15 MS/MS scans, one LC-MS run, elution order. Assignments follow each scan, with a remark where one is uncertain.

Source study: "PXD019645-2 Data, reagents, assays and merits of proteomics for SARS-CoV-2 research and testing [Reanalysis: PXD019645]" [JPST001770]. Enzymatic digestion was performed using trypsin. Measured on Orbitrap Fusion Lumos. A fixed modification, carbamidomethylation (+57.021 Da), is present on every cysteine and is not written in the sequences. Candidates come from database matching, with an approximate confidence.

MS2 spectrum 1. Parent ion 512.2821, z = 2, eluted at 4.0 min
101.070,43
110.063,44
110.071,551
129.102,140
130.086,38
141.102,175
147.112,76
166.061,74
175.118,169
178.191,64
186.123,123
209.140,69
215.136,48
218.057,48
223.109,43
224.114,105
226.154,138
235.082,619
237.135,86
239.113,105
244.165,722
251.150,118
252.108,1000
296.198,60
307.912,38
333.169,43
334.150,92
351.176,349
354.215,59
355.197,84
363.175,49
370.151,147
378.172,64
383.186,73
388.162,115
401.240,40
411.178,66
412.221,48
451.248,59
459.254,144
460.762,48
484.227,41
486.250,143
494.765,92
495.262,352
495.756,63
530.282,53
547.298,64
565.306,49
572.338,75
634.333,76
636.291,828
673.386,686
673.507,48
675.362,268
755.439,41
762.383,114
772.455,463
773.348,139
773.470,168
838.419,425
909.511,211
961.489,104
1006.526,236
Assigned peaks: none made
Sequences that fit: unidentified

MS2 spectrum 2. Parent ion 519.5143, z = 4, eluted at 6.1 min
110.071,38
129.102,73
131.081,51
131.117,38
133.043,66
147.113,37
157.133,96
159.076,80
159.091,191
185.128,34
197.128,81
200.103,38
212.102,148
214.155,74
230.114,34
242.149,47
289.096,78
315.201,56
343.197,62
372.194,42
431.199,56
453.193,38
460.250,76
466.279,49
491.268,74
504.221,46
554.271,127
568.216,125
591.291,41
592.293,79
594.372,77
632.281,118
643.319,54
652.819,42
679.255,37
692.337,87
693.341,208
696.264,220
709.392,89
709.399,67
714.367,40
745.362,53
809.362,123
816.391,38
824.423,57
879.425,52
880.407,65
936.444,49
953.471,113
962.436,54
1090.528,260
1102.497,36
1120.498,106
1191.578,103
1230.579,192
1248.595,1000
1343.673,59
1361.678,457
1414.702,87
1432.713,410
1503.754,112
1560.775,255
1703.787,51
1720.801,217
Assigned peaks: none made
Sequences that fit: not identified

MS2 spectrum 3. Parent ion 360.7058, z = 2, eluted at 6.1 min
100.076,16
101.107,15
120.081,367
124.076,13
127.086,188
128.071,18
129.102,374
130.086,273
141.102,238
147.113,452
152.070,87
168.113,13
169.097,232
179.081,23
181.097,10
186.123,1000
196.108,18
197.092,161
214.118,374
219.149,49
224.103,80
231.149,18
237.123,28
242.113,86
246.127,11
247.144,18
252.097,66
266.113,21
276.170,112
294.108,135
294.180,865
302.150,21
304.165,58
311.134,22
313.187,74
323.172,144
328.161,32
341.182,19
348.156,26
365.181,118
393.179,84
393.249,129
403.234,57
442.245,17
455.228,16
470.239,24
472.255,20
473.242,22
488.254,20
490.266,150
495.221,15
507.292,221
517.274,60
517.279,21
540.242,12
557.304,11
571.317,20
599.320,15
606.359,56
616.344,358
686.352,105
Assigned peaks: none made
Sequences that fit: no confident match

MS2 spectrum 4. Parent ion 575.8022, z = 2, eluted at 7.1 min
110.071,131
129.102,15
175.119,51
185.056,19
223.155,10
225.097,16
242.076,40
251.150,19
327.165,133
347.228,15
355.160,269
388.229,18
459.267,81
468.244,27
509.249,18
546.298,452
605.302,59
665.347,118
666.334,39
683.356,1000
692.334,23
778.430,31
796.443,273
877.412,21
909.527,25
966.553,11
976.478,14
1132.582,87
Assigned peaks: none made
Sequences that fit: no reliable match

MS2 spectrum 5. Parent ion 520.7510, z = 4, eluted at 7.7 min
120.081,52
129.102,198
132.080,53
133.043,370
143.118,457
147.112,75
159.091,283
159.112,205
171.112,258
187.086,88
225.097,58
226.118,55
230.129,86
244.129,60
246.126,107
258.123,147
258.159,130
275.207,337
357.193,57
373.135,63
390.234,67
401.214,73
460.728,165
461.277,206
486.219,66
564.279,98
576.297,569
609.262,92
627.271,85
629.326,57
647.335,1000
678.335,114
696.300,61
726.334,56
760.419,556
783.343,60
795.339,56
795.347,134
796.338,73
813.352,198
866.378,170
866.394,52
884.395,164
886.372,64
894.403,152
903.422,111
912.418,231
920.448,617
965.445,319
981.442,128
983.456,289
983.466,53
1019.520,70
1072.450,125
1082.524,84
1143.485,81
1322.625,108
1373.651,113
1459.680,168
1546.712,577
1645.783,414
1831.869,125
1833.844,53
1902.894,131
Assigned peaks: none made
Sequences that fit: unidentified

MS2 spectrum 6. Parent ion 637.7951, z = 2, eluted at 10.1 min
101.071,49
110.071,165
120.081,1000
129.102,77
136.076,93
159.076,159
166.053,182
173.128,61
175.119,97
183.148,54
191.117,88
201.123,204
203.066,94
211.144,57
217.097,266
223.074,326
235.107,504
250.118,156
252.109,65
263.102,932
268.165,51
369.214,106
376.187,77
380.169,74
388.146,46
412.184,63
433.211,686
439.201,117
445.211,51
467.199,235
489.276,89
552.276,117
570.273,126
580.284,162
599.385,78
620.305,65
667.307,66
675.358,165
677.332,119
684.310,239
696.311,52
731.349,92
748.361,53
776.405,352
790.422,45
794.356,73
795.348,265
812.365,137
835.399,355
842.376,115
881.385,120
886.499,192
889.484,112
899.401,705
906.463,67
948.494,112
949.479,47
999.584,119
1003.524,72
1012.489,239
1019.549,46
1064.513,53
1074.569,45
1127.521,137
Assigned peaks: none made
Sequences that fit: no reliable match

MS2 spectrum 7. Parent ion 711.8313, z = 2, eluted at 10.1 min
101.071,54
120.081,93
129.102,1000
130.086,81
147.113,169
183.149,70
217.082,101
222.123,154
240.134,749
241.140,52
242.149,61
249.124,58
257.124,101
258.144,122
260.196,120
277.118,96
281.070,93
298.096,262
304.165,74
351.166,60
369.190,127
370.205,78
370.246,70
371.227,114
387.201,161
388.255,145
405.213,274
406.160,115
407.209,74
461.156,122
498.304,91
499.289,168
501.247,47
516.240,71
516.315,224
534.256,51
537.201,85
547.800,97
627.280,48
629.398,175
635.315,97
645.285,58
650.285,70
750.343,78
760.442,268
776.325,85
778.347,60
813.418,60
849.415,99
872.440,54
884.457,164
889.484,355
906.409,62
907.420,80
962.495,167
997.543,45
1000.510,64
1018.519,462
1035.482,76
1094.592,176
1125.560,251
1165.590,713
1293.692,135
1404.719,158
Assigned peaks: 407.209 is y3 +TMR, 635.315 is y5 +LD, 750.343 is y6 +D, 849.415 is y7 +V, 962.495 is y8 +L, 1125.560 is y9 +Y, 298.096 is b2 +CH, 461.156 is b3 +Y
Sequences that fit:
1) CHYLVDLDTMR	90%

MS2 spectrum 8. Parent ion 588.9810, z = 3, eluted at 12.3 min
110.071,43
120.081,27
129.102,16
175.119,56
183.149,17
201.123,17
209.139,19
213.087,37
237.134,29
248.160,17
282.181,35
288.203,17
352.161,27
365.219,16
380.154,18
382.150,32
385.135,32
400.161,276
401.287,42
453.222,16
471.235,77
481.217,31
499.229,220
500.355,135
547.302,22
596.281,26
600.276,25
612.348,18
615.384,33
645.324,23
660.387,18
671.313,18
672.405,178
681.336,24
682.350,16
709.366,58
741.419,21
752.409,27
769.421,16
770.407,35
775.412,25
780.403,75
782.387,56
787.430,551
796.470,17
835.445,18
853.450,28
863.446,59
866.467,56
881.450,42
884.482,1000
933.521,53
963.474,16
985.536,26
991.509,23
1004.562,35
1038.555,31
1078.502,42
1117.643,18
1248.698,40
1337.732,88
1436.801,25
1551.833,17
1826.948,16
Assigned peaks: none made
Sequences that fit: unidentified

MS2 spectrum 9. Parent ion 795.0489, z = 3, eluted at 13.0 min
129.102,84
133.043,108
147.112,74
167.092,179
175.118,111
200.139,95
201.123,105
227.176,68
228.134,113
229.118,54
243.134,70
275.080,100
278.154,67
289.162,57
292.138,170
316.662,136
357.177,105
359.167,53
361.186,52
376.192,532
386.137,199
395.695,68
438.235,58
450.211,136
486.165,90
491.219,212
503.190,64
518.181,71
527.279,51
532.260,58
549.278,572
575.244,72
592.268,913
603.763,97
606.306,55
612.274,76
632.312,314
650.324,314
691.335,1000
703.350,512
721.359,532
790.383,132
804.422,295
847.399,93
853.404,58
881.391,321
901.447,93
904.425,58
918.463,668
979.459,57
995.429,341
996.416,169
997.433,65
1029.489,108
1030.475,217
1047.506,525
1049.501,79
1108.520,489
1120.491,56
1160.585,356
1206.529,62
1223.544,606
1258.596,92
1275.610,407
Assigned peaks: none made
Sequences that fit: not identified

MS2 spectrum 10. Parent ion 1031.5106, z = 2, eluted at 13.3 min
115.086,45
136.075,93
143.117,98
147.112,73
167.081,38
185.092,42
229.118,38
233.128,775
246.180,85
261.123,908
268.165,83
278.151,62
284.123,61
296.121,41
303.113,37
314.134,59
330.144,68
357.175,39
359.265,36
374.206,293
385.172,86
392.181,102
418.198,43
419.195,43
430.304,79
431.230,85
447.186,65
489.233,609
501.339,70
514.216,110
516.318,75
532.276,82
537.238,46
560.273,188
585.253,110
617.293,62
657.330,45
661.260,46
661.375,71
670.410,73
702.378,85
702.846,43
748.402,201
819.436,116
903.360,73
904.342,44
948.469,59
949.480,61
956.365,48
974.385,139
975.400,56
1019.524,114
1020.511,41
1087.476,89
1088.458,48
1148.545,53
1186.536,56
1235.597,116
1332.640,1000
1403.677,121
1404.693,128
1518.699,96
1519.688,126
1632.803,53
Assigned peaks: none made
Sequences that fit: unknown

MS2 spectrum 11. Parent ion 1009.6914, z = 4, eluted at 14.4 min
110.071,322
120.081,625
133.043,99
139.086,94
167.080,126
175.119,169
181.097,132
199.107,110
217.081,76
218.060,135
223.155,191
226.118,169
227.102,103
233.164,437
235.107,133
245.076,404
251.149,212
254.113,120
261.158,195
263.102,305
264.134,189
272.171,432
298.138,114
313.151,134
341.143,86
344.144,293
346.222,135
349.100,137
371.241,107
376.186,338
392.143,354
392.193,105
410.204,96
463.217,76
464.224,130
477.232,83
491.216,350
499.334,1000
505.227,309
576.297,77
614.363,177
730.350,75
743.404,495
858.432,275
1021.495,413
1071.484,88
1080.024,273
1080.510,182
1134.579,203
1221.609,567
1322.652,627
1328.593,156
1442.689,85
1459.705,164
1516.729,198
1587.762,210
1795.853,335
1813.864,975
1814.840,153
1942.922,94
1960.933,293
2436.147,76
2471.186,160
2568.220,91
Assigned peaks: none made
Sequences that fit: no confident match

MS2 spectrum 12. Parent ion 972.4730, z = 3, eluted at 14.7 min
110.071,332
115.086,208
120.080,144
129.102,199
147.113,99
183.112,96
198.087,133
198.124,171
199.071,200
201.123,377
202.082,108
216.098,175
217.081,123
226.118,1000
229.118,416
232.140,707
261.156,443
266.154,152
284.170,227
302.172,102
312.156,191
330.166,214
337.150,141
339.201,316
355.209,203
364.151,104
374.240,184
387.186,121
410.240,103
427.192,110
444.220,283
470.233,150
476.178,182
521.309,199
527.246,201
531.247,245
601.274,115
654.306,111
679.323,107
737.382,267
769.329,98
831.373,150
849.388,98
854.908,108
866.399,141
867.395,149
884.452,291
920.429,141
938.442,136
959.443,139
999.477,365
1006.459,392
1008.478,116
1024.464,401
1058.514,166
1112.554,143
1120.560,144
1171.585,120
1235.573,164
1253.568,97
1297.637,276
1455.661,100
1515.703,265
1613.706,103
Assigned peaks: none made
Sequences that fit: no reliable match

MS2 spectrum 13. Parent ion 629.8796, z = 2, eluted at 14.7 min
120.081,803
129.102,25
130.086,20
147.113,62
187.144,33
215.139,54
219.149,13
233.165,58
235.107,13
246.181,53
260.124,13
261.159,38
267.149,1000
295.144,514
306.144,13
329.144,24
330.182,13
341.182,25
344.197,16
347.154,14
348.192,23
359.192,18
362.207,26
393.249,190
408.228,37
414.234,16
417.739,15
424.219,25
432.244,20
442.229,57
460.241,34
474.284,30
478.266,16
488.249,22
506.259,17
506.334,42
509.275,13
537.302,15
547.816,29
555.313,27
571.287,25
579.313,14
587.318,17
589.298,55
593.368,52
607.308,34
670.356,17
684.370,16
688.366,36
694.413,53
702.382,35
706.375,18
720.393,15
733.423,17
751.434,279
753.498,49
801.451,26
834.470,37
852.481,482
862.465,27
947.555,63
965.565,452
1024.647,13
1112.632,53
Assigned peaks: 147.113 is y1 +K, 246.181 is y2 +V, 393.249 is y3 +F, 506.334 is y4 +I, 129.102 is y1-H2O, 130.086 is y1-NH3, 547.816 is b10-H2O²⁺, 344.197 is int TIF-H2O, 362.207 is int TIF, 120.081 is Imm-F
Sequences that fit:
1) PVRVAETIFVK	25%
2) anything else	75%

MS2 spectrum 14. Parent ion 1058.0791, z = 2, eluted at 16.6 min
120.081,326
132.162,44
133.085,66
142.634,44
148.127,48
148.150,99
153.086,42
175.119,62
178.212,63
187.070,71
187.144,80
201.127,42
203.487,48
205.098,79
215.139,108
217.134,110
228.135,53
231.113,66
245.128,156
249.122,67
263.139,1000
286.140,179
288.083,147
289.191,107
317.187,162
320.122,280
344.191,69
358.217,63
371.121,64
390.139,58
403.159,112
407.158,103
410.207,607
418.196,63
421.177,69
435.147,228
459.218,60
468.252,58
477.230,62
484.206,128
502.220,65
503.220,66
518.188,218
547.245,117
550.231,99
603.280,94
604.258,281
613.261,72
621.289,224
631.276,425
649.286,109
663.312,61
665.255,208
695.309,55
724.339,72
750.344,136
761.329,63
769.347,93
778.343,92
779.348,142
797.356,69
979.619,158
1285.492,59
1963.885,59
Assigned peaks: none made
Sequences that fit: unidentified

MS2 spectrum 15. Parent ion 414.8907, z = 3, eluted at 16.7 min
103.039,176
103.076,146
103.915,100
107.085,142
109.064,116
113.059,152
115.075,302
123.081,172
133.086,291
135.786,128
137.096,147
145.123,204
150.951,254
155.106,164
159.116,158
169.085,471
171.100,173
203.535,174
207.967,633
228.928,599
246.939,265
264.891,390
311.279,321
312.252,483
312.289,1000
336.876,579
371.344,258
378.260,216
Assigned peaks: none made
Sequences that fit: no reliable match